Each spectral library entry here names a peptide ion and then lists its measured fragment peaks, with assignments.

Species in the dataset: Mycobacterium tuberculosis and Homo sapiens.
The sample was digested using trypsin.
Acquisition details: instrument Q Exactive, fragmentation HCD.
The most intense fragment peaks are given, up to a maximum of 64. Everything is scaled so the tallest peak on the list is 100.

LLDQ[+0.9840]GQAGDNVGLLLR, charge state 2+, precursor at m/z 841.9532
101.071  12 "imm(Q)"
102.055  10
110.071  11
120.080  22
129.102  33
130.086  9
136.075  28
147.112  17
159.091  16
175.118  45 "y1"
186.087  13 "internal GQ"
197.128  9
199.180  65 "a2"
201.122  12 "internal LD-CO"
215.138  12
217.081  45 "internal DQ[+0.9840]-CO"
227.174  32 "b2"
229.117  17 "internal LD"
242.149  8
244.091  17 "internal AGD"
245.076  100 "internal DQ[+0.9840]"
251.149  15
256.128  8
260.196  10
288.202  21 "y2"
297.118  13
302.096  15 "internal DQ[+0.9840]G"
315.129  8 "internal Q[+0.9840]GQ"
319.124  9
342.201  31 "b3"
358.160  12 "internal LDQ[+0.9840]"
364.232  11
374.118  62
401.286  23 "y3"
402.198  8
423.258  11
430.152  10 "internal DQ[+0.9840]GQ"
543.239  7
571.390  39 "y5"
609.339  8
663.319  8
670.462  10 "y6"
767.405  8
784.502  36 "y7"
832.453  11
854.438  22
899.530  13 "y8"
953.506  9
956.549  79 "y9"
966.545  14
967.543  16
1027.586  74 "y10"
1066.613  8
1068.530  15
1138.620  7 "y11-NH3"
1155.646  13 "y11"
1179.605  14
1180.650  16
1182.677  8
1196.597  13
1212.665  39 "y12"
1279.723  8
1341.708  12 "y13"
1456.734  24 "y14"
Confidence: firm

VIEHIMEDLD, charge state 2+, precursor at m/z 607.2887
101.071  33
110.071  56 "imm(H)"
120.080  44
129.102  51
130.065  23
133.043  25
134.044  51 "y1"
136.075  84
141.102  55
147.112  19
155.081  20
157.133  15
159.091  72
169.096  100
170.059  19
175.118  59
185.164  53 "a2"
187.086  18
187.143  21
199.180  69
200.142  17
201.122  51
213.159  16 "b2"
215.138  31
227.174  22
229.117  35 "y2-H2O"
244.164  19
247.127  19 "y2"
251.101  75
255.147  49
267.107  31
272.173  86
279.096  27
282.180  26
283.141  21
300.171  16
341.217  41
380.191  36 "internal IEH"
448.732  15
451.265  18 "a4"
479.260  66 "b4"
493.783  80
564.349  21 "a5"
577.329  48
592.344  59 "b5"
623.347  21
626.255  22
705.385  54
723.383  22 "b6"
743.438  44
755.296  25
781.393  16
784.467  16
786.406  53
818.470  60
852.435  22
889.506  40
897.442  20
914.465  61
915.480  25
967.448  77 "b8"
986.559  61
1012.586  16
1027.549  20
Confidence: firm